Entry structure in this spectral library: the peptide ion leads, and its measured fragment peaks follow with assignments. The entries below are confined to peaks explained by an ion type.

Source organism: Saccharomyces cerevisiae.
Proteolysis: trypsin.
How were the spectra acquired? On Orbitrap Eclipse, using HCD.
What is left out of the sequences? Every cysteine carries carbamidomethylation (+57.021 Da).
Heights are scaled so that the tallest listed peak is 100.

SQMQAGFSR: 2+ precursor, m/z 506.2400
120.081 23 immonium F
158.093 8 y1-NH3
175.119 44 y1
188.103 6 a2
199.072 6 b2-NH3
216.099 62 b2
453.718 7 y8-H2O²⁺
466.242 31 y4
537.280 56 y5
648.313 14 y6-NH3
665.338 54 y6
796.379 100 y7
907.409 10 y8-NH3
Certainty: 0.99

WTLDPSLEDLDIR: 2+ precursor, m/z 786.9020
157.098 2 int. PS-CO
159.092 21 immonium W
173.129 4 int. SL-CO
175.119 8 y1
185.092 2 int. PS
187.145 4 int. TL-CO
201.124 5 int. SL
215.139 3 int. TL
260.140 11 a2
270.124 14 b2-H2O
288.135 15 b2
288.204 32 y2
330.167 3 int. TLD
383.209 6 b3-H2O
401.221 2 b3
403.232 2 y3
516.246 8 b4
516.317 6 y4
529.280 8 y9²⁺
542.246 2 int. PSLED
586.796 2 y10²⁺
631.344 4 y5
760.385 8 y6
873.471 5 y7
960.501 11 y8
1039.546 4 y9-H2O
1040.533 4 y9-NH3
1057.554 100 y9
1172.581 24 y10
1285.665 19 y11
1386.713 7 y12
Certainty: 0.99

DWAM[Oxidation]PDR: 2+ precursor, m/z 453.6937
158.093 9 y1-NH3
159.092 13 immonium W
175.120 83 y1
274.120 92 a2
284.104 14 b2-H2O
302.115 31 b2
370.174 17 y3-NH3
373.152 10 b3
387.200 58 y3
470.237 23 y4-CH4SO
534.235 24 y4
541.274 100 y5-CH4SO
605.273 62 y5
Certainty: 0.95